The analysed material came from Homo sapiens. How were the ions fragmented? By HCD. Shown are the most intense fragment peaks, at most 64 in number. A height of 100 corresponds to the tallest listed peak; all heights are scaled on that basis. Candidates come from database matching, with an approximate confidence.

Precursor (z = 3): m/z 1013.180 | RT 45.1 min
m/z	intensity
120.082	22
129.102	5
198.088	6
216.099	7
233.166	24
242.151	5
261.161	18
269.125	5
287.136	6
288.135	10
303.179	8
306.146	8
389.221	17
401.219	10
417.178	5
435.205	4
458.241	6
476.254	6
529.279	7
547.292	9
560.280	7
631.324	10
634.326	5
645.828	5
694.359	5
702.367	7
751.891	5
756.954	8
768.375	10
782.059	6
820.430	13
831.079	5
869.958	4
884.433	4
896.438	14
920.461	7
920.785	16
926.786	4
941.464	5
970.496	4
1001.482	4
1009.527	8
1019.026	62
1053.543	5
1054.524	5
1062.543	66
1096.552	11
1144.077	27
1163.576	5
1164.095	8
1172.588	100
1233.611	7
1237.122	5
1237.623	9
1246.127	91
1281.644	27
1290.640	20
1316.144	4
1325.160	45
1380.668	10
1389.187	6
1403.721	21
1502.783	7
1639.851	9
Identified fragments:
120.08 → F immonium
198.09 → int. QS-H2O
216.10 → int. QS
233.17 → a2
242.15 → int. LQ
261.16 → b2
269.13 → int. QSA-H2O
287.14 → int. QSA
288.14 → int. SAF-H2O
303.18 → y3
306.15 → int. SAF
389.22 → b3
458.24 → b4-H2O
476.25 → b4
529.28 → b5-H2O
547.29 → b5
560.28 → y6
631.32 → y7
645.83 → y14²⁺
694.36 → b6
702.37 → y15²⁺
751.89 → y16²⁺
768.38 → y8
820.43 → y17²⁺
869.96 → y18²⁺
896.44 → y10
970.50 → y20²⁺
1001.48 → b9
1009.53 → y11
1019.03 → y21²⁺
1053.54 → y22-H2O²⁺
1062.54 → y22²⁺
1096.55 → y12
1144.08 → y23²⁺
1163.58 → y24-H2O²⁺
1172.59 → y24²⁺
1233.61 → y13
1237.12 → y25-H2O²⁺
1237.62 → y25-NH3²⁺
1246.13 → y25²⁺
1281.64 → y26²⁺
1290.64 → y14
1316.14 → y27-H2O²⁺
1325.16 → y27²⁺
1380.67 → b13-H2O
1389.19 → y28²⁺
1403.72 → y15
1502.78 → y16
1639.85 → y17
Peptide candidates:
- FLQSAFGYSPSNVHVIGHSLGAHAAGEAGR | very high
Modifications: none; Formula: C135H201N41O40; Calculated monoisotopic mass: 3036.4955 Da; Bond coverage: 22 of 29; Source protein: Pancreatic triacylglycerol lipase (PNLIP, P16233); Protein positions: 151-180; Taxon: Homo sapiens